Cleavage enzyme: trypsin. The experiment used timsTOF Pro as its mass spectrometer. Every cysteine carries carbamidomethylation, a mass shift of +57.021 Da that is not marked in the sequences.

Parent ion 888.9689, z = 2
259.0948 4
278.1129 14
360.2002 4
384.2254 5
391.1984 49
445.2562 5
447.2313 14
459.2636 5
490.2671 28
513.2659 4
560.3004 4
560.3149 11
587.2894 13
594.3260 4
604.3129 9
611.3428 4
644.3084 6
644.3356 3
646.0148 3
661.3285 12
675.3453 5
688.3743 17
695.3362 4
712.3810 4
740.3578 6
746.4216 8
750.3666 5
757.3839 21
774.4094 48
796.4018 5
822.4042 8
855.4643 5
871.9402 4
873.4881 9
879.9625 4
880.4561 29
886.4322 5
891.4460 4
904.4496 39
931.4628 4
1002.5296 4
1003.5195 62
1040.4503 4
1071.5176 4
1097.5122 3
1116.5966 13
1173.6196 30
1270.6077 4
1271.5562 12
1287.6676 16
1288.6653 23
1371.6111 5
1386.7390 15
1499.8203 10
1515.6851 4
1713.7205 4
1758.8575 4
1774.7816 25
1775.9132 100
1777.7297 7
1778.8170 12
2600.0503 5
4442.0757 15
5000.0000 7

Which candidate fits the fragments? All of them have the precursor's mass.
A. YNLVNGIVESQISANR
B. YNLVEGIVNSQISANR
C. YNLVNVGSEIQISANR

The peptide is YNLVNGIVESQISANR (A). How many b and y ions does each candidate match? 20 for A, 12 for B and 13 for C.

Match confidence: 99%
Annotated peaks:
- 1003.5195: y9
- 391.1984: b3
- 774.4094: b7
- 904.4496: y8
- 1173.6196: y11
- 880.4561: precursor-NH3^2
- 490.2671: b4
- 1288.6653: y12 M+1
- 757.3839: b7-NH3
- 688.3743: y6
- 1287.6676: y12
- 1386.7390: y13
- 278.1129: b2
- 447.2313: y4
- 1116.5966: y10
- 587.2894: b5-NH3
- 661.3285: b6
- 560.3149: y5
- 1499.8203: y14
- 604.3129: b5
- 873.4881: b8
- 746.4216: a7
- 644.3084: b6-NH3
- 855.4643: b8-H2O
- 886.4322: y8-H2O
- 384.2254: internal-LVNG
- 879.9625: precursor-H2O^2
- 360.2002: y3
- 1002.5296: b9
- 644.3356: y12^2